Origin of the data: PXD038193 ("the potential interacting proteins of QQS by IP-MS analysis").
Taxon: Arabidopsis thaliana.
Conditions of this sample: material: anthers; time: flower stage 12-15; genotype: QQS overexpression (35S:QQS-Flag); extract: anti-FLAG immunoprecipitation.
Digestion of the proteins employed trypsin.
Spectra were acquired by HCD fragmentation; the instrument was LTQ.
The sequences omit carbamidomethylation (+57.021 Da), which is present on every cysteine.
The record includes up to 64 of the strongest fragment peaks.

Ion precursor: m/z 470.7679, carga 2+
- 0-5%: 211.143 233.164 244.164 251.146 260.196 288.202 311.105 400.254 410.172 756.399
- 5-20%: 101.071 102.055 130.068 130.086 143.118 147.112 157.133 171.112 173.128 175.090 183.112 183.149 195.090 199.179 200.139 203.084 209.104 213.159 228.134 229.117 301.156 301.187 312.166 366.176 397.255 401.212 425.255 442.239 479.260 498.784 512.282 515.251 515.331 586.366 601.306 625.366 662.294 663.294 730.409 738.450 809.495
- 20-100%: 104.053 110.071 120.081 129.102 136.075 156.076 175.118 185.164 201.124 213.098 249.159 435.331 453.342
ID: MAILDHIK
Assignment confidence: confident, 99%
Modified residues: none | Chemical formula: C42H73N11O11S | Monoisotopic mass: 939.5212 Da | Mass error: +0.1 ppm | Explained intensity: 20% | Backbone bonds with an ion: 6 of 7 | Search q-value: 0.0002 | Measured neutral mass: 939.521 Da
Peaks accounted for:
imm(M)	104.053
imm(H)	110.071
y1-H2O	129.102
y1-NH3	130.086
y1	147.112
a2	175.090
b2	203.084
y2	260.196
y3	397.255
y4	512.282
y5	625.366
y6	738.450